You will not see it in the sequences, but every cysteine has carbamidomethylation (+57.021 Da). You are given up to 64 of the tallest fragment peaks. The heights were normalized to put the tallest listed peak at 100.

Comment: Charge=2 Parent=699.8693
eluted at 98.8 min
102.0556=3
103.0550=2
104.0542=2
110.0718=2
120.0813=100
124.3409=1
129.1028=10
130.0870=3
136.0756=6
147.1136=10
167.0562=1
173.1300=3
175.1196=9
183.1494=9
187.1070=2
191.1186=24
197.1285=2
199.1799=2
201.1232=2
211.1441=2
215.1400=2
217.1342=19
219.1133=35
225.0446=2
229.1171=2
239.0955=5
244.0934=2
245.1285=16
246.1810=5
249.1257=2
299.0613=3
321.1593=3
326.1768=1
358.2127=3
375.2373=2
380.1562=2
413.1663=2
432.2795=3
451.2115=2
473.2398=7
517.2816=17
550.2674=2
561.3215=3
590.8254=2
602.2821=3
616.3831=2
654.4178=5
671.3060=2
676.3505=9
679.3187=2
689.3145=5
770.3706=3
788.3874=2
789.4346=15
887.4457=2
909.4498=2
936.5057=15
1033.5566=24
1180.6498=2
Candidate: FAFPFLDESVVK, probability 99%
PTMs: none
Elemental formula: C69H99N13O18
Monoisotopic mass: 1397.7231 Da
Mass error: +0.7 ppm
Intensity explained: 79%
Backbone bonds with an ion: 9 of 11
Neutral mass: 1397.724 Da
Marked peaks: 102.0556 is immonium E, 120.0813 is immonium F, 129.1028 is y1-H2O, 130.0870 is y1-NH3, 147.1136 is y1, 187.1070 is internal-SV, 191.1186 is a2, 201.1232 is internal-LD-CO, 217.1342 is internal-FP-CO, 219.1133 is b2, 229.1171 is internal-LD, 245.1285 is internal-FP, 246.1810 is y2, 358.2127 is internal-PFL, 432.2795 is y4, 473.2398 is internal-PFLD, 517.2816 is y9++, 561.3215 is y5, 590.8254 is y10++, 602.2821 is internal-PFLDE, 676.3505 is y6, 689.3145 is internal-PFLDES, 789.4346 is y7, 936.5057 is y8, 1033.5566 is y9

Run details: Origin (species): Homo sapiens. The sample: material: kidney tissue; method: LC-MS/MS, Q Exactive HF. Peptides were fragmented with HCD.